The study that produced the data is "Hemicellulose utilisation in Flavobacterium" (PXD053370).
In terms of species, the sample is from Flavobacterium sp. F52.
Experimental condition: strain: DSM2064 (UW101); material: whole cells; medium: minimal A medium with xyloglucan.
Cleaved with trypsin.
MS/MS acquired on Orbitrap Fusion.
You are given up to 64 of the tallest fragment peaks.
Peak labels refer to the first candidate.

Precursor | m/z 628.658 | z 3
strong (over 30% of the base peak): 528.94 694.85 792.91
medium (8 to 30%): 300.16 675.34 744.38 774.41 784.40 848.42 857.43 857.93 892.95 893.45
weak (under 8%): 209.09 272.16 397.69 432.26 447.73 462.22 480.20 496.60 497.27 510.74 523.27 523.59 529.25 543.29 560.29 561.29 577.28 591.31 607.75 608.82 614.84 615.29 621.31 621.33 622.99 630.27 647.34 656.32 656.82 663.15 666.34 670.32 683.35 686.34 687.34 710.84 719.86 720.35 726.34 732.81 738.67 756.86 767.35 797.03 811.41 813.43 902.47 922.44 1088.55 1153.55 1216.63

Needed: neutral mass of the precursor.
(m/z − 1.00728) × 3 = 1882.952 Da.

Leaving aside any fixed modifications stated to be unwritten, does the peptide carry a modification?
No modifications to list.

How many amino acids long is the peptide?
Its length is 16 residues.

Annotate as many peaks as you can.
y3 +WVK: 432.26
y5 +NE: 675.34
y6 +V: 774.41
y7 +Q: 902.47
y8 +W: 1088.55
y9 +K: 1216.63
y9^2: 608.82
y10^2 +D: 666.34
y11^2 +G: 694.85
y12^2 +V: 744.38
y13^2 +P: 792.91
y13^3: 528.94
y14^2 +E: 857.43
y15^2 +A: 892.95
b3 +VAE: 300.16
y4-H2O: 543.29
y11-NH3^2: 686.34
y13-NH3^2: 784.40
y14-H2O^2: 848.42
a3: 272.16
precursor-NH3^3: 622.99
int(PVGDK): 497.27
int(PVGDKW): 683.35
y14^2+i: 857.93
y15^2+i: 893.45

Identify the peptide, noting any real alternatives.
* VAEPVGDKWQVNEWVK [firm]